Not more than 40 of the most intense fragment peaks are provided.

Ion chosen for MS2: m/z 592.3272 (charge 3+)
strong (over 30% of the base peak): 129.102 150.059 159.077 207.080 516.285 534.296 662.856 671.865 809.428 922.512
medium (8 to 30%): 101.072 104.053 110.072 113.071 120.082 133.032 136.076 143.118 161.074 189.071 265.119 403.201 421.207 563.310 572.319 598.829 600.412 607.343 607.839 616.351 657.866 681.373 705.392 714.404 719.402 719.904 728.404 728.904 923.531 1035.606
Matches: {"EYKLPVIHYAQLLGM": "almost certain"}
Chemical formula: C84H131N19O21S
Calculated monoisotopic mass: 1773.9488 Da
Explained intensity: 61%
Backbone bonds with an ion: 8 of 14
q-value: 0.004
Protein's organism: Methanococcus maripaludis
Measured neutral mass: 1773.960 Da
Termini: one end was not made by the enzyme
Order not shown by the fragments: E1-K3, P5-Y9
Interpreted peaks:
y1	150.059
y2	207.080
b3	421.207
b4	534.296
b9++	572.319
b10++	607.839
b11++	671.865
b12++	728.404
y2-H2O	189.071
b3-H2O	403.201
b4-H2O	516.285
b9-H2O++	563.310
b10-H2O++	598.829
b11-H2O++	662.856
b12-H2O++	719.402
b12-NH3++	719.904
a2	265.119
internal-PVIHYA	681.373
immonium Q	101.072
immonium M	104.053
immonium H	110.072
immonium Y	136.076
b12++ isotope	728.904

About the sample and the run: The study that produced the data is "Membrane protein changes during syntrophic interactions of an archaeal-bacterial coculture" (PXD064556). Species listed for the study: Nitratidesulfovibrio vulgaris str. Hildenborough and Methanococcus maripaludis S2. Sample conditions: treatment: monoculture; material: whole cells; medium: CCMA medium, anaerobic, 37 °C; time: stationary phase. The peptides come from proteins digested with trypsin. The instrument was Orbitrap Exploris 480, and the fragmentation method was HCD.